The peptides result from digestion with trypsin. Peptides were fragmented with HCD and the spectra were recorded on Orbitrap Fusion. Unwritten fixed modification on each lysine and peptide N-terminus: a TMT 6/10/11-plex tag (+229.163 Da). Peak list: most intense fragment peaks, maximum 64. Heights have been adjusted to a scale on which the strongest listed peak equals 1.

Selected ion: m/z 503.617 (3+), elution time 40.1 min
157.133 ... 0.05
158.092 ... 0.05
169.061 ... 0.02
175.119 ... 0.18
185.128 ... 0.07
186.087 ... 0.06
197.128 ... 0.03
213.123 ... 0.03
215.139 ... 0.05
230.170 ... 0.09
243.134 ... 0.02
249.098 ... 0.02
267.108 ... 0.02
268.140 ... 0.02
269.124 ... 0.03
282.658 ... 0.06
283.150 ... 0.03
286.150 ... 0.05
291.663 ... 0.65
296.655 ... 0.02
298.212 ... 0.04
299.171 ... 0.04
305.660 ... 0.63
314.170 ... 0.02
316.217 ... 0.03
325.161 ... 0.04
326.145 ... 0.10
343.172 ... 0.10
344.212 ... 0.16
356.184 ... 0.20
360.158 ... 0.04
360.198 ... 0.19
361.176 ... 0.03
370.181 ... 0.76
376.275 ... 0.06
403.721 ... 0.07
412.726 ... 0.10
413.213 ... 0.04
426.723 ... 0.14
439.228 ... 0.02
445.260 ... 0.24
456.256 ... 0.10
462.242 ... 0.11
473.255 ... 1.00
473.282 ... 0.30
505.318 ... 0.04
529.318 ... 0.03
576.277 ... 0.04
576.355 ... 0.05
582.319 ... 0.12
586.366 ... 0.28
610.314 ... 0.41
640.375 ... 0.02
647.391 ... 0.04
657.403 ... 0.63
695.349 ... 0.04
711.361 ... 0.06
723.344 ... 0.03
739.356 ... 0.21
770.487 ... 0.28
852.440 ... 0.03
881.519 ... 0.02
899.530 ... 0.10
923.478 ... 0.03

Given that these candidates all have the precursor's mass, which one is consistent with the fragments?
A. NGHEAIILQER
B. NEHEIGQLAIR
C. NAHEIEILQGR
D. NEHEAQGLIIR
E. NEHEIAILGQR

E
The matched b and y ions number 2 for A, 12 for B, 7 for C, 9 for D and 17 for E.

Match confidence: 99%
What each peak is:
m/z 175.119: y1
m/z 360.198: y3
m/z 473.282: y4
m/z 586.366: y5
m/z 657.403: y6
m/z 770.487: y7
m/z 899.530: y8
m/z 344.212: b1
m/z 473.255: b2
m/z 610.314: b3
m/z 305.660: b3 2+
m/z 739.356: b4
m/z 370.181: b4 2+
m/z 852.440: b5
m/z 426.723: b5 2+
m/z 923.478: b6
m/z 462.242: b6 2+
m/z 158.092: y1-NH3
m/z 286.150: y2-NH3
m/z 343.172: y3-NH3
m/z 456.256: y4-NH3
m/z 640.375: y6-NH3
m/z 881.519: y8-H2O
m/z 296.655: b3-H2O 2+
m/z 361.176: b4-H2O 2+
m/z 316.217: a1
m/z 445.260: a2
m/z 582.319: a3
m/z 711.361: a4
m/z 157.133: int. IA-CO
m/z 185.128: int. IA
m/z 186.087: int. GQ
m/z 215.139: int. EI-CO
m/z 243.134: int. EI
m/z 249.098: int. EH-H2O
m/z 267.108: int. EH
m/z 298.212: int. IAI
m/z 299.171: int. LGQ
m/z 314.170: int. EIA
m/z 230.170: tag ion